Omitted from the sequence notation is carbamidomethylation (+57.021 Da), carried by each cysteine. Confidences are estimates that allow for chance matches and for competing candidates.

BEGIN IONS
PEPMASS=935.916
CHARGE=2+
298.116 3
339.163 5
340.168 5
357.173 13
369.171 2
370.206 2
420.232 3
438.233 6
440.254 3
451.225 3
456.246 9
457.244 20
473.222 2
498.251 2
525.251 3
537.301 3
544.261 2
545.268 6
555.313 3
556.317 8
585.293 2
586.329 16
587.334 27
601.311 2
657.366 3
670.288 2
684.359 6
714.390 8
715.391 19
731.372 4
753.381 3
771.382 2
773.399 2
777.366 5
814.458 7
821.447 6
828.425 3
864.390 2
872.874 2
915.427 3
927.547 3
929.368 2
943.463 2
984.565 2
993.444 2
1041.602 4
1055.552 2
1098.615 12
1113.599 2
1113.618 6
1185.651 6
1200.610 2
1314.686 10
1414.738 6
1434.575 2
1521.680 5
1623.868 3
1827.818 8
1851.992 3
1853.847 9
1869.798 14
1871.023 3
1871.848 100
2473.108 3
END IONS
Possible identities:
  ETLEAGNYESPMELCK, high, 90%
Elemental formula: C78H123N19O30S2; Calculated mass: 1869.8125 Da; Matched intensity: 4%; From protein: PH-interacting protein (PHIP, Q8WWQ0); Measured neutral mass: 1869.817 Da
Peak labels: y3 (420.232); b4 (473.222); b5 (544.261); y6 (777.366); y7 (864.390); y8 (993.444); b13-NH3 (1434.575)

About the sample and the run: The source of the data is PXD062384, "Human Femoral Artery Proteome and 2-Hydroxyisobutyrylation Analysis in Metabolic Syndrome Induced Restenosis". Taxonomy: Homo sapiens. Tissue ground in liquid nitrogen, lysed in Triton X-100 buffer with protease inhibitors, acetone precipitated, trypsin digested, reduced and alkylated, desalted on Strata X SPE; Khib peptide enrichment for the modification analysis; timsTOF Pro LC-MS/MS. Digestion of the proteins employed trypsin. Instrument of acquisition: timsTOF Pro. Multiply charged fragments may be listed at their singly charged m/z, since the data were charge-deconvoluted.